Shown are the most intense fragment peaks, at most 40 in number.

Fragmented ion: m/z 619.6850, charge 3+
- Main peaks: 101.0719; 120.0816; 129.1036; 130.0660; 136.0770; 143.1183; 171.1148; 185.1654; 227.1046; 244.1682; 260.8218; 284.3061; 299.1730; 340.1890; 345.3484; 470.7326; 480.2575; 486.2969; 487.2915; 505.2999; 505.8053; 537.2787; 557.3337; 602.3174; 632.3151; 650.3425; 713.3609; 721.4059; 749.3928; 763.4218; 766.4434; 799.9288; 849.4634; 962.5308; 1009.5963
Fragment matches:
120.08  F immonium
129.10  a2
244.17  y2
340.19  int(PEL)
486.30  y4
505.30  y9++
505.81  y9++ M+1
557.33  y5
632.32  b7-H2O
721.41  y13++
749.39  b8
763.42  y14-NH3++
1009.60  y9
Possible sequences: {"VGSATSFVVPELLALEPK": "90%"}
Modifications: none
Formula: C86H141N19O26
Monoisotopic mass: 1856.0295 Da
Error: +2.0 ppm
Share of listed intensity explained: 45%
Cleavages seen: 6 of 17
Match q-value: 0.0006
From protein: Oligopeptidase F (DEACI_1797, A0A8S0WN92)
Protein's organism: Acididesulfobacillus acetoxydans
Measured neutral mass: 1856.033 Da

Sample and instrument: The sample is from Acididesulfobacillus acetoxydans. The sample: strain: DSM 29876; material: cells; medium: anoxic basal medium with glycerol and yeast extract; time: mid-exponential phase; treatment: nitrate as electron acceptor (20 mM nitrate). Digestion: trypsin. Which instrument and fragmentation? Orbitrap Exploris 480 and HCD.